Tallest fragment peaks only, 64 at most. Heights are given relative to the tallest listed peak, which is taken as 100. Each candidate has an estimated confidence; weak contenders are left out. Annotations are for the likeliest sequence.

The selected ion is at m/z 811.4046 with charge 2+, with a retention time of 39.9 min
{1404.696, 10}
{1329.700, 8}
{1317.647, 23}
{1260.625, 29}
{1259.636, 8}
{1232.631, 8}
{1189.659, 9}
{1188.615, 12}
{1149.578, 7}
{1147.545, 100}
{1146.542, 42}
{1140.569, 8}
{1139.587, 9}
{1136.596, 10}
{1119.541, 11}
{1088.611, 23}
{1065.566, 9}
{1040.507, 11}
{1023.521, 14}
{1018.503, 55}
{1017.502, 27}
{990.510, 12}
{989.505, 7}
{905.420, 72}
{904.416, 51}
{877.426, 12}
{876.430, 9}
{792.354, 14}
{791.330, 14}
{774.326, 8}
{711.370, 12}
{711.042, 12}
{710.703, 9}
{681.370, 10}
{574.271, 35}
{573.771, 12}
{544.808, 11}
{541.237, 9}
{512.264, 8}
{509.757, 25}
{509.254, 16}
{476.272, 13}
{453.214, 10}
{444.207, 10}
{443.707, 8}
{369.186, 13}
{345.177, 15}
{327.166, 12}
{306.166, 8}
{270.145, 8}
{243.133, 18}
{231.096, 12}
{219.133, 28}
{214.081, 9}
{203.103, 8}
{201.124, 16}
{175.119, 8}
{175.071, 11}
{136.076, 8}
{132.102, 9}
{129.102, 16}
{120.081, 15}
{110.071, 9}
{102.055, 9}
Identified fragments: 132.102 [y1+]; 219.133 [y2+]; 306.166 [y3+]; 476.272 [y5+]; 369.186 [b3+]; 541.237 [b5+]; 791.330 [b7+]; 904.416 [b8+]; 1017.502 [b9+]; 509.254 [b9++]; 1146.542 [b10+]; 573.771 [b10++]; 1259.636 [b11+]; 201.124 [y2-H2O+]; 345.177 [y4-H2O+]; 443.707 [b8-H2O++]; 989.505 [a9+]; 102.055 [imm E]; 136.076 [imm Y]
Matches:
* RPDGDYSIIELGSSL [confident]
Chemical formula: C70H112N18O26
Calculated monoisotopic mass: 1620.7995 Da
Error: -3.0 ppm
Share of listed intensity explained: 30%
Source protein: Ribosome hibernation promoting factor (Amuc_0999, B2UQU2)
Residues: 183-197
Precursor neutral mass: 1620.795 Da

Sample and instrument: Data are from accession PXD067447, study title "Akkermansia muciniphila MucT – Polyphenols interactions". The sample was obtained from Akkermansia muciniphila ATCC BAA-835. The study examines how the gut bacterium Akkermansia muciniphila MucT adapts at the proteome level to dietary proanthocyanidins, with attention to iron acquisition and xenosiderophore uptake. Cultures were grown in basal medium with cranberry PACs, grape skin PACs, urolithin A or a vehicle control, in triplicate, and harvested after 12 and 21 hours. Sample details: strain: MucT (ATCC BAA-835); material: cells; medium: basal medium; treatment: vehicle control; time: 21 h. Proteins were cut into peptides with trypsin. The fragmentation method was HCD, and the measurements were made on Orbitrap Exploris 480.